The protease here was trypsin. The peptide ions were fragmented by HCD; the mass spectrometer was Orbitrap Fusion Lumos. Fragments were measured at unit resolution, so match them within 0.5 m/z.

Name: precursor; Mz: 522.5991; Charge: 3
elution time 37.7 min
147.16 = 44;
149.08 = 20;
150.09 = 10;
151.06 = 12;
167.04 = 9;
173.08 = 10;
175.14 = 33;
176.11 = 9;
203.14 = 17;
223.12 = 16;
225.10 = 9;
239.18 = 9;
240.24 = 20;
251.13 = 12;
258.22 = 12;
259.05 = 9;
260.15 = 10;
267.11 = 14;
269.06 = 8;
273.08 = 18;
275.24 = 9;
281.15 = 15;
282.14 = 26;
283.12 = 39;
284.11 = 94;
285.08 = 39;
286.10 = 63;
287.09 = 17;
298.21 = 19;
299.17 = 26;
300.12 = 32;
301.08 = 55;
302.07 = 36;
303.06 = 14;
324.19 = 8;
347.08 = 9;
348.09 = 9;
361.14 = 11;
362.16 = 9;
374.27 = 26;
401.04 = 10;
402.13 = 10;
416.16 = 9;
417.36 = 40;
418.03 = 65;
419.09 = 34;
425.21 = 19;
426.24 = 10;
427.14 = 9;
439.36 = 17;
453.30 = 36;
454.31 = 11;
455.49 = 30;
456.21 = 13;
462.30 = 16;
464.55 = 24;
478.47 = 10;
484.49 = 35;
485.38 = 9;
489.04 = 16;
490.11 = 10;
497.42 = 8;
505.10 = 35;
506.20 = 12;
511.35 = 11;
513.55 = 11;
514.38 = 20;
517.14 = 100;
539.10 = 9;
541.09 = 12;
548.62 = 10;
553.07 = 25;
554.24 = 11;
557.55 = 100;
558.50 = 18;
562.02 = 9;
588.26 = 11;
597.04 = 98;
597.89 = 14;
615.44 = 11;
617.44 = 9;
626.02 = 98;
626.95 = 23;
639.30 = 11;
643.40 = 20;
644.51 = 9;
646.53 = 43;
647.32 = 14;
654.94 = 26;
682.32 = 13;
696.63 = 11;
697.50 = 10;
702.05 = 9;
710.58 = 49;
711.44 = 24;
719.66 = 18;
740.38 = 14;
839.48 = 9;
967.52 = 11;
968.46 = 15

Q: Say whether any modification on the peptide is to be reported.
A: No, none to report.

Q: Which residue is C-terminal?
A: Lysine, written K.

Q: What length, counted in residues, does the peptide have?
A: Number of residues: 13.

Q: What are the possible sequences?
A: DSLHWQRPGDVQK
Reliability: 99%

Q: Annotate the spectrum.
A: y1 at 147.16 | a2 at 175.14 | b2 at 203.14 | y2 at 275.24 | b3-H2O at 298.21 | y3 at 374.27 | b4 at 453.30 | b4+i at 454.31 | y11^3 or y8-H2O^2 at 455.49 | b7^2 at 462.30 | y8^2 at 464.55 | y12^3 at 484.49 | y9^2 at 557.55 | b10^2 at 597.04 | y10^2 at 626.02 | b5 at 639.30 | y6 at 643.40 | y6+i at 644.51 | b11^2 at 646.53 | y11^2 at 682.32 | b12^2 at 710.58

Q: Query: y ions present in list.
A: y1, y2, y3, y6, y8, y9, y10, y11 and y12.

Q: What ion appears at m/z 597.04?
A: What appears at m/z 597.04 is b10^2, namely the first 10 residues (DSLHWQRPGD), charge 2+.

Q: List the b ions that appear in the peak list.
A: b2, b4, b5, b7, b10, b11 and b12.

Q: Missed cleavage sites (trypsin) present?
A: No site was missed.